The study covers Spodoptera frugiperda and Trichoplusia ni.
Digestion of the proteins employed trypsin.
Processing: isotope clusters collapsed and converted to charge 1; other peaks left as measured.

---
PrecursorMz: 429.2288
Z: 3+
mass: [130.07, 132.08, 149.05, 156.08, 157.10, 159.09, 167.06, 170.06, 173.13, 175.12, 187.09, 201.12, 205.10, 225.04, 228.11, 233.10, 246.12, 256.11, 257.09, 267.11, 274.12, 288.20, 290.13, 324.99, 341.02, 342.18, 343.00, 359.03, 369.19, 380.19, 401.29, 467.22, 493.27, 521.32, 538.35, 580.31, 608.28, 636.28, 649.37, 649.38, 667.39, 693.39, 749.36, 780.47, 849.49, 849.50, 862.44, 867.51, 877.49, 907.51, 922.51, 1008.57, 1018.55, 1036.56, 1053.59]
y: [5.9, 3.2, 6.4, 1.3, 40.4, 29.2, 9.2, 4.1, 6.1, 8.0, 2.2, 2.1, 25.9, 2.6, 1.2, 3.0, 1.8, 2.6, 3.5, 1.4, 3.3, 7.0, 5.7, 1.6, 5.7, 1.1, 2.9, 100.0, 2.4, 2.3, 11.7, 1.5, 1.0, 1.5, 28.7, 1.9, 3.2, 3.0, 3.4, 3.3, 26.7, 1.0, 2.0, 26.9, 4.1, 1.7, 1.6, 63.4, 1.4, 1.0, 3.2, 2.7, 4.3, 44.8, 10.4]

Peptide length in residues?
Peptide length = 10 residues.

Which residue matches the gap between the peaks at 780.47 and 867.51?
The gap equals 87.04 and corresponds to serine (S), which has a residue mass of 87.03.

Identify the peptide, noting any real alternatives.
TMWSLEHLLR
Assignment confidence: very high, 99%

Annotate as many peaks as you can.
y1+ +R = 175.12, y2+ +L = 288.20, y3+ +L = 401.29, y4+ +H = 538.35, y5+ +E = 667.39, y6+ +L = 780.47, y7+ +S = 867.51, y8+ +W = 1053.59, b2+ +TM = 233.10, y4-NH3+ = 521.32, y5-H2O+ = 649.38, y7-H2O+ = 849.50, y8-NH3+ = 1036.56, a2+ = 205.10, internal-SL-CO = 173.13, internal-SL = 201.12, internal-WS-CO = 246.12, internal-WS-H2O = 256.11, internal-EH = 267.11, internal-WS = 274.12, internal-LEH = 380.19, internal-SLEH = 467.22, internal-LEHL = 493.27, W immonium = 159.09